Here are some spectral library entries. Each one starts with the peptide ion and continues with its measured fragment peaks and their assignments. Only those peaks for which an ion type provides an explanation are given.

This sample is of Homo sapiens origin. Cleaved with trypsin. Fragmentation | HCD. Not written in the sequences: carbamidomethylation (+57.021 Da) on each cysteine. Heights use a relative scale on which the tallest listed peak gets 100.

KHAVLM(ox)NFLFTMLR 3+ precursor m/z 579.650
[110.072,24%] immonium H
[120.081,100%] immonium F
[158.092,7%] y1-NH3
[175.119,34%] y1
[209.103,6%] internal HA
[262.086,6%] internal M(ox)N
[266.161,7%] b2
[271.176,11%] y2-NH3
[288.203,6%] y2
[402.218,6%] y3-NH3
[419.243,10%] y3
[436.266,6%] b4
[520.292,29%] y4
[549.350,6%] b5
[650.339,6%] y5-NH3
[667.359,77%] y5
[696.391,10%] b6
[780.442,44%] y6
[810.430,11%] b7
Chance of being right: 0.99

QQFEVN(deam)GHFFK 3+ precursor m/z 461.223
[102.055,15%] immonium E
[110.071,30%] immonium H
[120.081,100%] immonium F
[129.102,30%] y1-H2O
[130.086,17%] y1-NH3
[147.112,29%] y1
[239.114,15%] b2-H2O
[240.097,24%] b2-NH3
[294.181,12%] y2
[310.114,10%] internal N(deam)GH
[375.681,25%] y6^2+
[386.180,11%] b3-H2O
[441.250,9%] y3
[480.730,11%] y8-H2O^2+
[515.224,22%] b4-H2O
[750.355,38%] y6
[849.420,13%] y7
Chance of being right: 0.99

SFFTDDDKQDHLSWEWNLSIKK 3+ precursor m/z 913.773
[120.081,32%] immonium F
[129.102,31%] y1-H2O
[130.086,4%] y1-NH3
[147.113,6%] y1
[159.092,6%] immonium W
[207.113,100%] a2
[221.129,7%] internal FT-CO
[235.108,41%] b2
[249.124,6%] internal FT
[275.208,19%] y2
[382.176,7%] b3
[388.292,6%] y3
[475.323,13%] y4
[588.408,6%] y5
[702.449,6%] y6
[888.529,12%] y7
[1014.013,4%] y16^2+
[1017.572,9%] y8
[1071.536,5%] y17^2+
[1179.571,9%] y19^2+
[1199.487,6%] b10
[1203.649,8%] y9
[1253.108,7%] y20^2+
[1253.605,13%] y20^2+ 13C
[1290.685,20%] y10
[1403.768,8%] y11
[1540.833,6%] y12
Chance of being right: 0.99

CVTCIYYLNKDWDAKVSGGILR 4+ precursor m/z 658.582
[133.043,17%] a1
[136.076,27%] immonium Y
[175.119,11%] y1
[232.111,100%] a2
[260.106,20%] b2
[361.153,8%] b3
[375.169,9%] internal TCI
[450.785,15%] y9^2+
[515.330,10%] y5
[602.362,41%] y6
[701.430,31%] y7
[779.921,8%] y14^2+
[780.427,9%] y14^2+ 13C
[791.409,15%] y20^3+
[791.742,25%] y20^3+ 13C
[836.464,9%] y15^2+
[917.995,11%] y16^2+
[999.526,13%] y17^2+
Chance of being right: 0.99

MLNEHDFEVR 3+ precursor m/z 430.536
[102.055,19%] immonium E
[104.053,100%] immonium M
[110.071,53%] immonium H
[120.081,56%] immonium F
[175.119,33%] y1
[217.136,74%] a2
[228.134,13%] internal LN
[253.093,10%] internal HD
[274.186,62%] y2
[401.694,43%] y6^2+
[403.229,10%] y3
[457.210,12%] y7-H2O^2+
[514.724,20%] y8-NH3^2+
[523.238,37%] y8^2+
[550.297,31%] y4
[579.779,43%] y9^2+
[665.323,50%] y5
[802.382,26%] y6
Chance of being right: 0.99